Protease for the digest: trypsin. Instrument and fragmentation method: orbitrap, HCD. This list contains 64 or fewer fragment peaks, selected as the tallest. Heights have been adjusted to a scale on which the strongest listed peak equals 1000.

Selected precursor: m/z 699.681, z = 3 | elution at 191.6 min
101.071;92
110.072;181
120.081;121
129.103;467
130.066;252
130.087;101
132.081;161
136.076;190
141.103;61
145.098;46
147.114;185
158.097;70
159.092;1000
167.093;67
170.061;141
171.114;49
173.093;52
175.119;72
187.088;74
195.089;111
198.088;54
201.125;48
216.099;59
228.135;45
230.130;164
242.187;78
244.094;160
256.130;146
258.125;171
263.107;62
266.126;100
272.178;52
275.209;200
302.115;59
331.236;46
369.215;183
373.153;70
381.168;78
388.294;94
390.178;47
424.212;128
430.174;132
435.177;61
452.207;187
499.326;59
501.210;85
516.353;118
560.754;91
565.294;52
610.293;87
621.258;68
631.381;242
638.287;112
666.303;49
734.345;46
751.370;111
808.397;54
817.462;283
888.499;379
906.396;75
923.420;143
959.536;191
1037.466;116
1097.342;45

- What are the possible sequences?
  {"WAGHWLGDNTAAWDQLKK": "99%"}

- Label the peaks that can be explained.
  159.09 immonium W; 129.10 y1-H2O; 888.50 y7; 817.46 y6; 631.38 y5; 275.21 y2; 959.54 y8; 452.21 b4; 147.11 y1; 110.07 immonium H; 258.13 b2; 230.13 a2; 244.09 internal DQ; 923.42 b8; 430.17 internal WDQ; 424.21 a4; 516.35 y4; 1037.47 b9; 638.29 b5; 195.09 internal GH; 751.37 b6; 130.09 y1-NH3; 266.13 internal AGH; 388.29 y3; 101.07 immonium Q; 560.75 b10-H2O^2; 610.29 a5; 501.21 internal AWDQ; 242.19 internal LK; 381.17 internal GHW; 373.15 internal AWD; 167.09 internal GH-CO; 499.33 y4-NH3; 216.10 internal NT; 302.12 internal WD; 198.09 internal NT-H2O; 808.40 b7; 173.09 internal TA; 171.11 internal LG; 145.10 internal TA-CO